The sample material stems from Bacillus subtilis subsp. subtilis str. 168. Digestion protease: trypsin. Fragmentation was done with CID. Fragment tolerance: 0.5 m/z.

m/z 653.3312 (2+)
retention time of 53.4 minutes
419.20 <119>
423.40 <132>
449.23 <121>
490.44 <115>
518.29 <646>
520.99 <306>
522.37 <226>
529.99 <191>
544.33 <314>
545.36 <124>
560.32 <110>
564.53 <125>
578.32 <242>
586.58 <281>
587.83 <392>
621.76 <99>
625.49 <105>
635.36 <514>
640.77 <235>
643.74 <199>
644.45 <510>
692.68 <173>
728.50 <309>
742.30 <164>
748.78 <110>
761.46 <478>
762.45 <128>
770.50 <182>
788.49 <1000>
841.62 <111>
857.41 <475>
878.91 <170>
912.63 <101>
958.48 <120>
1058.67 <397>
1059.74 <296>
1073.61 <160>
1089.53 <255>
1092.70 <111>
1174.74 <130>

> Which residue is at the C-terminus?
Leucine or isoleucine [L/I].

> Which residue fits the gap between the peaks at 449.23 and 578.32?
The separation is 129.09, consistent with glutamate (E) at residue mass 129.04.

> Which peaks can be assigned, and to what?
[(449.23, "y4"), (518.29, "b5"), (560.32, "y5-H2O"), (578.32, "y5"), (644.45, "prec-H2O++"), (728.50, "b7"), (770.50, "y7-H2O"), (788.49, "y7"), (857.41, "b8"), (958.48, "b9"), (1073.61, "b10"), (1089.53, "y10-H2O"), (1174.74, "b11")]

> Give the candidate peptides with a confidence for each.
VVGDFPIETDTL
Confidence: confident, 99%

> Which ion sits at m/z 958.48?
Ion b9 is the peak at m/z 958.48: the first 9 residues (VVGDFPIET), charge 1+.

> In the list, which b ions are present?
b5, b7, b8, b9, b10 and b11.

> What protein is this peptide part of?
Dihydrolipoyl dehydrogenase (pdhD, P21880), residues 2 to 13.